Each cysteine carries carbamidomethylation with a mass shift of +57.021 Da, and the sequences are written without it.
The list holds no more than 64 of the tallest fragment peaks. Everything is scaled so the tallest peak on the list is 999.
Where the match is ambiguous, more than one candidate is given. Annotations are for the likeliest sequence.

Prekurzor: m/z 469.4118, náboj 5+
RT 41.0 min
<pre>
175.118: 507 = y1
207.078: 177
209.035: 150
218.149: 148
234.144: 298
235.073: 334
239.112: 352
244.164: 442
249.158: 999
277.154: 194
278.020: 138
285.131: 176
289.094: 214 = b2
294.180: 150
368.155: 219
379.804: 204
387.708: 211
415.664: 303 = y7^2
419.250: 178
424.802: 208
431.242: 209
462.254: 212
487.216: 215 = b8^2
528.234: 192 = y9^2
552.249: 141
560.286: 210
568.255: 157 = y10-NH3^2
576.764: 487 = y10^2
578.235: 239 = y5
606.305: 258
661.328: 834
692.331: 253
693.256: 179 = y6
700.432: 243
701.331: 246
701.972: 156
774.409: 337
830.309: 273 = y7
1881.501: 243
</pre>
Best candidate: CQATFHVEFAPPKHDGACDR (prob. 0.90)
Mods: only the fixed ones | Formula: C100H147N31O31S2 | Monoisotopic mass: 2342.0321 Da | Precursor error: -4.0 ppm | Bonds covered: 8 of 19 | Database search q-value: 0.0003 | From protein: Adenylate kinase (adk, A0A0K2G9N7) | Order not fixed by the main ion series: C1-Q2, A3-E8, F9-A10, P12-K13, G16-D19

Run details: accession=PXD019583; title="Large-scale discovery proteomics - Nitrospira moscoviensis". Organism: Nitrospira moscoviensis. The sample was digested using trypsin. Note that the instrument was Q Exactive.